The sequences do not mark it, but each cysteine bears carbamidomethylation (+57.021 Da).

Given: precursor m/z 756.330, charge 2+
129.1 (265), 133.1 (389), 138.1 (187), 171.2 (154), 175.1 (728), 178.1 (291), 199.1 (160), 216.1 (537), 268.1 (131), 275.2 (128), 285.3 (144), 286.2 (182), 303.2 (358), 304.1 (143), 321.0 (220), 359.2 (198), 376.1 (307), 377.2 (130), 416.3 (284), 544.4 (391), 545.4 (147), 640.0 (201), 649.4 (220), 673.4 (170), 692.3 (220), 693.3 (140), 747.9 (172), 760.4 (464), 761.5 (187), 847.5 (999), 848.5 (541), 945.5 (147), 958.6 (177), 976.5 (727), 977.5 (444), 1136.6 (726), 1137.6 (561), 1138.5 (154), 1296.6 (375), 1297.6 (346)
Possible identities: {"TNCCESSEQIKR": 0.99}
Elemental formula: C57H98N20O24S2
Theoretical neutral mass: 1510.6504 Da
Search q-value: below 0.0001
From protein: Small subunit processome component 20 homolog (UTP20, O75691)
Location: 310-321
Labelled peaks:
- 175.1: y1
- 303.2: y2
- 416.3: y3
- 544.4: y4
- 673.4: y5
- 760.4: y6
- 847.5: y7
- 976.5: y8
- 1136.6: y9
- 1296.6: y10
- 216.1: b2
- 376.1: b3
- 285.3: y2-H2O
- 286.2: y2-NH3
- 958.6: y8-H2O
- 640.0: y10-H2O++
- 199.1: b2-NH3
- 359.2: b3-NH3
- 545.4: y4 M+1
- 761.5: y6 M+1
- 848.5: y7 M+1
- 977.5: y8 M+1
- 1137.6: y9 M+1
- 1297.6: y10 M+1

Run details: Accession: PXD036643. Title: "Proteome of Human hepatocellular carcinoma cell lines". The sample was taken from Homo sapiens. Proteomic profiling of nine commonly used hepatocellular carcinoma cell lines, with each cell line's digest fractionated by high-pH reversed-phase chromatography into six fractions and analysed by data-dependent LC-MS/MS. The aim is a proteome overview of the cell lines and a spectral library for DIA quantification. The runs here are the six fractions of one replicate of the HCCLM3 cell line. Cells lysed in T-PER with sonication, FASP trypsin digestion, high-pH reversed-phase tip fractionation into six fractions; nanoLC C18 80-min gradient on Orbitrap Fusion Lumos, DDA with HCD and ion-trap MS2. Experimental condition: run type: fraction series; strain: HCCLM3; material: cultured cells; health: hepatocellular carcinoma; medium: DMEM with 10% fetal bovine serum; extract: whole-cell lysate tryptic peptides, high-pH reversed-phase fractionated; fraction: 1. Protein digestion was performed with trypsin. Dissociation method: HCD. Low-resolution MS/MS; allow 0.5 m/z on fragment masses.